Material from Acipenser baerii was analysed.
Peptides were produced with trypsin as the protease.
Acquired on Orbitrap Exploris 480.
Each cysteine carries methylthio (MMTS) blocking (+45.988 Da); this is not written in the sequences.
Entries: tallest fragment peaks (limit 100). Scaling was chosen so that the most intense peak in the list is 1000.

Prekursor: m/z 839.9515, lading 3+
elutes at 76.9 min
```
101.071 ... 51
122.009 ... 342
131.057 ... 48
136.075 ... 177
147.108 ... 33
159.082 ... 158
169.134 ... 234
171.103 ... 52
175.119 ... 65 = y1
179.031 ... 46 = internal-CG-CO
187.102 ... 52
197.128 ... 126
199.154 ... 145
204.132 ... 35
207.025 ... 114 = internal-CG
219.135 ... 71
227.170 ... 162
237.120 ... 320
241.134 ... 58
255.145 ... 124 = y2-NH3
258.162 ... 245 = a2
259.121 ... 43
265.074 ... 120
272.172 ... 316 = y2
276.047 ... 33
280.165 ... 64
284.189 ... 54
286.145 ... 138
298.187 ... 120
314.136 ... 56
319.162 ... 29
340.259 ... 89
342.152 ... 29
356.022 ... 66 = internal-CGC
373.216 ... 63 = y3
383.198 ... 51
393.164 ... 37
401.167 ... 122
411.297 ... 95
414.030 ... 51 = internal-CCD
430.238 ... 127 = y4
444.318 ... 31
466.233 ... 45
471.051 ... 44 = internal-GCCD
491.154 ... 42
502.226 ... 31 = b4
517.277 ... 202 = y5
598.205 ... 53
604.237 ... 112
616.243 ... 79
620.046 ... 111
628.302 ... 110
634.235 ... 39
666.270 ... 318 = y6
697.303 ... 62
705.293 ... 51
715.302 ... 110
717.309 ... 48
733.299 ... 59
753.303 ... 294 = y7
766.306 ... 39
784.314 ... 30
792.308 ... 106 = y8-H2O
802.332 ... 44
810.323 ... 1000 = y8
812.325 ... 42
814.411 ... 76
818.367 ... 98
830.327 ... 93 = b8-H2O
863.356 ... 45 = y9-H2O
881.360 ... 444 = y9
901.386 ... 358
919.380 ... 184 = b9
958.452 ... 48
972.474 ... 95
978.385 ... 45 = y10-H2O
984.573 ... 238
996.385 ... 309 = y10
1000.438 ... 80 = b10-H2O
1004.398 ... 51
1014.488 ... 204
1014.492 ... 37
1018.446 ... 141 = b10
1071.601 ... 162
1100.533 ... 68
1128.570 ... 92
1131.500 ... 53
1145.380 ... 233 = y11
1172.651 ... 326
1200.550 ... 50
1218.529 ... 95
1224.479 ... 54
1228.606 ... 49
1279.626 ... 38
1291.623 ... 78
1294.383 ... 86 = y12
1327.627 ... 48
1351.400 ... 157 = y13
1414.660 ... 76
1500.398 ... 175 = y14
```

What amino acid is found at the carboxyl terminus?
Arginine, symbol R.

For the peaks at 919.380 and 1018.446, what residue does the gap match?
Here the gap is 99.066, a match for valine (V) with its residue mass of 99.068.

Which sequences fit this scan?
{"WVSEDGSSAVCGCCDAGSCSGTPR": "99%"}

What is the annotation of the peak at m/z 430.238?
m/z 430.238 = y4; the last 4 residues (GTPR), charge 1+.

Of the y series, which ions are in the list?
y1, y2, y3, y4, y5, y6, y7, y8, y9, y10, y11, y12, y13 and y14.